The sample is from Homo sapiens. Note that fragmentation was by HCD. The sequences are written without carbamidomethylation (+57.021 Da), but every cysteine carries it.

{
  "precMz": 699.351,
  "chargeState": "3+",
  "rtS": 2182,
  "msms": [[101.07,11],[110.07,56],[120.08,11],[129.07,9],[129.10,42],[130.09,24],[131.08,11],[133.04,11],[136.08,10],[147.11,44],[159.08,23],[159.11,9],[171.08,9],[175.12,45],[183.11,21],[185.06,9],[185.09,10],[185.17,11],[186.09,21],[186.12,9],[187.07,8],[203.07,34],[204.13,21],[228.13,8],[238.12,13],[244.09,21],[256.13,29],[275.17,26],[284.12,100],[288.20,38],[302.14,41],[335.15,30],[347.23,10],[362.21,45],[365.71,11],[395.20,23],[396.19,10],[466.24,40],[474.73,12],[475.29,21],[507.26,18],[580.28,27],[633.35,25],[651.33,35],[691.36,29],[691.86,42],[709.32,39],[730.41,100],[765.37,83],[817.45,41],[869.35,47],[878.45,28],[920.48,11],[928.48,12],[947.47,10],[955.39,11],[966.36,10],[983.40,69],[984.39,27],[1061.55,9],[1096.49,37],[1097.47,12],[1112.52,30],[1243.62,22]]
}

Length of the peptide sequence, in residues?
22 residues.

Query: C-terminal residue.
Lysine (K).

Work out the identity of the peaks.
y1 = 147.11 | y2 = 204.13 | y3 = 275.17 | y4 = 362.21 | y5 = 475.29 | y7 = 633.35 | y8 = 730.41 | y8 2+ = 365.71 | b4 = 395.20 | b5 = 466.24 | b6 = 580.28 | b7 = 651.33 | b8 = 765.37 | b9 = 878.45 | y1-H2O = 129.10 | y1-NH3 = 130.09 | y2-H2O = 186.12 | y10-NH3 = 928.48 | b10-H2O = 947.47 | b10-NH3 2+ = 474.73 | PSA-H2O internal = 238.12 | PSA internal = 256.13 | imm Q = 101.07 | imm H = 110.07

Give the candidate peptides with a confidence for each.
SGLHANANLSADQSPSALSAGK 0.99

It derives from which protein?
PDZ and LIM domain protein 5 (PDLIM5, Q96HC4), residues 177 to 198.

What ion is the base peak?
m/z 730.41 is y8: the last 8 residues (PSALSAGK), charge 1+.

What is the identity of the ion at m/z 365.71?
m/z 365.71: y8 2+, the last 8 residues (PSALSAGK), charge 2+.

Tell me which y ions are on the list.
y1, y2, y3, y4, y5, y7 and y8.